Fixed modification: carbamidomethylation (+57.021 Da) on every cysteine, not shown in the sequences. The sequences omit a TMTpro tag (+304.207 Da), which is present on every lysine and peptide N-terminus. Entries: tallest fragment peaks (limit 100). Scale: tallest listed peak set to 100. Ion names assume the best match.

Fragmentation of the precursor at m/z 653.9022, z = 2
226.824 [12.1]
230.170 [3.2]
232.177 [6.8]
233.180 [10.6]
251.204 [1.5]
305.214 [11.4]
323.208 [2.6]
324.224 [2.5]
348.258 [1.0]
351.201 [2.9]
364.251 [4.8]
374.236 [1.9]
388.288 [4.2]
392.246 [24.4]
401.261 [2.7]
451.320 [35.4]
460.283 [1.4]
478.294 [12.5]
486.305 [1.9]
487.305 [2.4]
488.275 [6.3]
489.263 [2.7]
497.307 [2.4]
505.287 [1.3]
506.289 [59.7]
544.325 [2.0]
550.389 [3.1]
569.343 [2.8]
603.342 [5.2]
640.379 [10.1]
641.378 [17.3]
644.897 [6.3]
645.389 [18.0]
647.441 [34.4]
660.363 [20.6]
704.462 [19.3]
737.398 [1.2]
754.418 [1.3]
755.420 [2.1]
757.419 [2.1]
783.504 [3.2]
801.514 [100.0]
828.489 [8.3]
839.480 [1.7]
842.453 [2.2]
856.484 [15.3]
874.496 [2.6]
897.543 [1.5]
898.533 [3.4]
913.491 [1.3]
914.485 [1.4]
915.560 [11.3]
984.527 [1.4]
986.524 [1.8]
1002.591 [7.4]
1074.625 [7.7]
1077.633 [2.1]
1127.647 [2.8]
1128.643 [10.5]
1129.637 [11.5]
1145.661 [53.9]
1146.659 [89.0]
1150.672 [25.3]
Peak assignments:
- cleaved tag, 305.21
- PGPV internal, 351.20
- a1, 364.25
- b1, 392.25
- y5²⁺, 401.26
- y1, 451.32
- a2, 478.29
- b2-H2O, 488.28
- b2-NH3, 489.26
- b2, 506.29
- y2, 550.39
- b3, 603.34
- parent-H2O²⁺, 644.90
- parent-NH3²⁺, 645.39
- y3, 647.44
- b4, 660.36
- y4, 704.46
- b5, 757.42
- y5, 801.51
- a6, 828.49
- b6, 856.48
- y6-NH3, 898.53
- y6, 915.56
Leading candidate: SNPGPVK (prob. 0.99)
Elemental formula: C46[13C]14H101N11[15N]4O16 | Mass error: -0.3 ppm | Matched intensity: 56% | Observed mass: 1305.790 Da

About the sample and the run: enzyme=trypsin. The spectra were recorded on Orbitrap Fusion Lumos.